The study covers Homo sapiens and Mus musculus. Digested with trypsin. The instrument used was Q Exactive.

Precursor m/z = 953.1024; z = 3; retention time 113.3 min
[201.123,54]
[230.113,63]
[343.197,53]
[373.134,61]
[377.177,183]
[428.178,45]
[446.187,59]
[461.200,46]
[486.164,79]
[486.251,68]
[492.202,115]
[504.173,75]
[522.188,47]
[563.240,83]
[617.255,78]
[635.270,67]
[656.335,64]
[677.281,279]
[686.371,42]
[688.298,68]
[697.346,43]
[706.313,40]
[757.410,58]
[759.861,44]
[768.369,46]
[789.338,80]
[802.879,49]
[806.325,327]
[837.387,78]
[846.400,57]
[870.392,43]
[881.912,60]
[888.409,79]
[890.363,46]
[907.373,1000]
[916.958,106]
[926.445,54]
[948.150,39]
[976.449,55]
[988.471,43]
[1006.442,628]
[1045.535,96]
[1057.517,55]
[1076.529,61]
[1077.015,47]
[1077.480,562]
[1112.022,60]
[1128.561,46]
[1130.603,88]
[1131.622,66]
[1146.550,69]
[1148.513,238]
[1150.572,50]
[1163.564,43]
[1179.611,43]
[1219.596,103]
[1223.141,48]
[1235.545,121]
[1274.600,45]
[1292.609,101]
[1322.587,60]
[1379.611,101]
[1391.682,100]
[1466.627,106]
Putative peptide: ESSSMLATVKEEVSGSSAAVTENADSDR 99%
Modified residues: none
Precursor error: -2.7 ppm
Cleavages seen: 19 of 27
Neutral mass: 2856.285 Da
Stretches of unproven order: E1-M5, T8-V9, K10-E11, S26-R28
Annotation: 907.373 y8, 1006.442 y9, 1077.480 y10, 806.325 y7, 677.281 y6, 1148.513 y11, 377.177 y3, 1235.545 y12, 492.202 y4, 1466.627 y15, 1292.609 b12, 1379.611 y14, 1391.682 b13, 563.240 y5, 789.338 b8-H2O, 888.409 b9-H2O, 617.255 b6-H2O, 504.173 b5-H2O, 1146.550 b11-NH3, 688.298 b7-H2O, 635.270 b6, 230.113 SAA internal, 373.134 b4-H2O, 881.912 b18-H2O²⁺, 1112.022 y22²⁺, 1322.587 y13, 846.400 b17-H2O²⁺, 976.449 y19²⁺, 926.445 b19²⁺, 201.123 TV internal, 343.197 AAVT internal, 802.879 b16-H2O²⁺, 522.188 b5, 768.369 b15²⁺, 890.363 y8-NH3, 1274.600 b12-H2O, 759.861 b15-NH3²⁺, 1163.564 b11, 706.313 b7